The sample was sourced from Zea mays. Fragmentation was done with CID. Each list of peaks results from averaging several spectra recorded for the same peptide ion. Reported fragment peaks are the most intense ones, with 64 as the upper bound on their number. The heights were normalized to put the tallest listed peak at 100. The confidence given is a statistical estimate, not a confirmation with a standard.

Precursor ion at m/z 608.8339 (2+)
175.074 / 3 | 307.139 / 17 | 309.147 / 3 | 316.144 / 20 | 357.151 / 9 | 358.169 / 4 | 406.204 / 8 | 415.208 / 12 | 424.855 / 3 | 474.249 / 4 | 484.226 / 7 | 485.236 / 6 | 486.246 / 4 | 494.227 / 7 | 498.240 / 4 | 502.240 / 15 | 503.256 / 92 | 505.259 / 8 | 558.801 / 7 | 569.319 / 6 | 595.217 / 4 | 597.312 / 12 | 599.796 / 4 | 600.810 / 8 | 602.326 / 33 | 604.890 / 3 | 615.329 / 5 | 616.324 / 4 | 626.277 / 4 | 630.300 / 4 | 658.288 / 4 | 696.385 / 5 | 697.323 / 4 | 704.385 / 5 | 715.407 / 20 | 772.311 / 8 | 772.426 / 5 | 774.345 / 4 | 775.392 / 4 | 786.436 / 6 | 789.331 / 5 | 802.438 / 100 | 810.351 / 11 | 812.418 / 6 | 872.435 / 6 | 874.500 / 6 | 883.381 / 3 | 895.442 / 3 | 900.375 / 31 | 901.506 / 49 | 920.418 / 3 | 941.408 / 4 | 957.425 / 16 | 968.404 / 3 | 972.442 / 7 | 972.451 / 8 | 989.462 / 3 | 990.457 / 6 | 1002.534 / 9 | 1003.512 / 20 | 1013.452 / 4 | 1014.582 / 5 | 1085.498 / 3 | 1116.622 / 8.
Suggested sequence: SDIVSIVPVC[Carbamidomethyl]K (confidence 99%)
Modified residues: carbamidomethylation on C10 | Residues the ladder does not order: S1-D2, C10-K11
Annotated peaks: y2 at 307.139; b3 at 316.144; int. PVC[Carbamidomethyl] at 357.151; y3 at 406.204; b4 at 415.208; a5 at 474.249; b5-H2O at 484.226; b5 at 502.240; y4 at 503.256; b6-H2O at 597.312; y5 at 602.326; b6 at 615.329; b6 isotope at 616.324; b7-H2O at 696.385; y6 at 715.407; y7 at 802.438; y8 at 901.506; y9 at 1014.582